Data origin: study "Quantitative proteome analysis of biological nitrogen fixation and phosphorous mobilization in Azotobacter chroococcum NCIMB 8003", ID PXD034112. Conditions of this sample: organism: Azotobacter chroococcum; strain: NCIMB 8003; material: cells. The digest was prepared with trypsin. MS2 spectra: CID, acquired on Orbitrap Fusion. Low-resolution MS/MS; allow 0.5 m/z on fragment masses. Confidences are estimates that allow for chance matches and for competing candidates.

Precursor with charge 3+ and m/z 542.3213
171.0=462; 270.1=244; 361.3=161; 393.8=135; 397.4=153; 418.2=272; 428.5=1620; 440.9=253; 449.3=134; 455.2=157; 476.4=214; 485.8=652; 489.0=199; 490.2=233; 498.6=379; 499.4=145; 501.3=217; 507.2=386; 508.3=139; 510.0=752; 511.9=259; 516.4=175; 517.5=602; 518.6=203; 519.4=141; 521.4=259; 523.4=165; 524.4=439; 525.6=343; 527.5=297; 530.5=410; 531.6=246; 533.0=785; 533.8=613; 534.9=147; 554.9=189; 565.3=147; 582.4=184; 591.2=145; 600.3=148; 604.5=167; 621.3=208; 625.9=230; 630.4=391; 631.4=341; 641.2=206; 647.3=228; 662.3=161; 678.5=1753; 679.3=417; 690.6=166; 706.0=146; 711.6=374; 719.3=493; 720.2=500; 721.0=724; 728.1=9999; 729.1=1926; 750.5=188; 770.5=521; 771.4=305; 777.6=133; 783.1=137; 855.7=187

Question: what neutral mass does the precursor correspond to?
Take the m/z, subtract 1.00728, multiply what remains by 3, and you get 1623.942 Da.

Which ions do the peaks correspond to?
171.0 -> b2 | 270.1 -> b3 | 418.2 -> y4 | 428.5 -> y8^2+ | 517.5 -> y5 | 518.6 -> y5 iso1 | 630.4 -> y6 | 678.5 -> y12^2+ | 711.6 -> b13^2+ | 728.1 -> y13^2+ | 770.5 -> b7 | 771.4 -> b7 iso1

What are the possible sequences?
AVVDKEQPQLVITGK, 0.99

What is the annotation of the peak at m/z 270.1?
Identity of m/z 270.1: b3 - the first 3 residues (AVV), charge 1+.